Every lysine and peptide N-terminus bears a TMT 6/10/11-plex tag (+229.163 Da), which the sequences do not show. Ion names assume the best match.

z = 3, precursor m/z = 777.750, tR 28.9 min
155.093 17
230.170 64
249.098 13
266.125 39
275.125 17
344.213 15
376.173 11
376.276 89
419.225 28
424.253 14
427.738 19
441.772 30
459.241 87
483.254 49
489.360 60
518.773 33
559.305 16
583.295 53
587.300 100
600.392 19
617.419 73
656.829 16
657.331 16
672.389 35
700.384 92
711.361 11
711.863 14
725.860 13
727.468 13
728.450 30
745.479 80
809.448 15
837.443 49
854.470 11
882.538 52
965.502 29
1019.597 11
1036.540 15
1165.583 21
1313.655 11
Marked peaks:
- 376.276: y(1) +K
- 489.360: y(2) +I
- 617.419: y(3) +Q
- 745.479: y(4) +Q
- 882.538: y(5) +H
- 441.772: y(5)++
- 1019.597: y(6) +H
- 344.213: b(1) +N
- 459.241: b(2) +D
- 587.300: b(3) +Q
- 700.384: b(4) +I
- 837.443: b(5) +H
- 419.225: b(5)++
- 965.502: b(6) +Q
- 483.254: b(6)++
- 1036.540: b(7) +A
- 518.773: b(7)++
- 1165.583: b(8) +E
- 583.295: b(8)++
- 656.829: b(9)++ +F
- 600.392: y(3)-NH3
- 727.468: y(4)-H2O
- 728.450: y(4)-NH3
- 559.305: a(3)
- 672.389: a(4)
- 809.448: a(5)
- 266.125: int(HQ)
- 275.125: int(HH)
- 230.170: tag ion
- 657.331: b(9)++ iso1
Call: NDQIHQAEFHHQQIK (0.99)
Formula: C97[13C]8H161N29[15N]2O29
Monoisotopic mass: 2330.2286 Da
Matched intensity: 90%
Backbone bonds with an ion: 14 of 14
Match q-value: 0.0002

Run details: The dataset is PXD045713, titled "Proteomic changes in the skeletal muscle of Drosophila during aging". Origin (species): Drosophila melanogaster. Recorded for this sample: run type: fraction series; strain: w1118; material: thorax (skeletal muscle), male; mixed conditions: age 1 week and 8 weeks; fraction: 9. The digest was prepared with trypsin. Peptides were fragmented with HCD and the spectra were recorded on Orbitrap Fusion.